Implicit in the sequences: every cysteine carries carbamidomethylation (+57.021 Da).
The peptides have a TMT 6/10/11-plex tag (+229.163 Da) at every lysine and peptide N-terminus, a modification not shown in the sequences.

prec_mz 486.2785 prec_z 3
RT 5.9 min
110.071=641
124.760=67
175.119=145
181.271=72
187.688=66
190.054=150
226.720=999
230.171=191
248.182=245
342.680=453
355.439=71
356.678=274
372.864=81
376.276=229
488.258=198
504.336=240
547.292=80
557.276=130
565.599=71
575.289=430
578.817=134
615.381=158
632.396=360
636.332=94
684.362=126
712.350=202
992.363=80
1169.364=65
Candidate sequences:
* EESHIQQK: 90%
Modified residues: only the fixed ones
Formula: C57[13C]8H107N15[15N]2O20
Error: +3.4 ppm
Observed mass: 1455.814 Da
Order not fixed by the main ion series: E1-E2
Annotation:
y1+	376.28
y2+	504.34
y3+	632.40
b2+	488.26
b3+	575.29
b4+	712.35
b4++	356.68
b3-H2O+	557.28
a3+	547.29
a4+	684.36
imm(H)	110.07
tag ion	230.17

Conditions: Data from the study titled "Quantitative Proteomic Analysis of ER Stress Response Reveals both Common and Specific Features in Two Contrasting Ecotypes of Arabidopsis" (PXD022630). Origin (species): Arabidopsis thaliana. The sample: material: whole seedlings. Proteins were digested with trypsin. MS2 spectra: HCD, acquired on Q Exactive.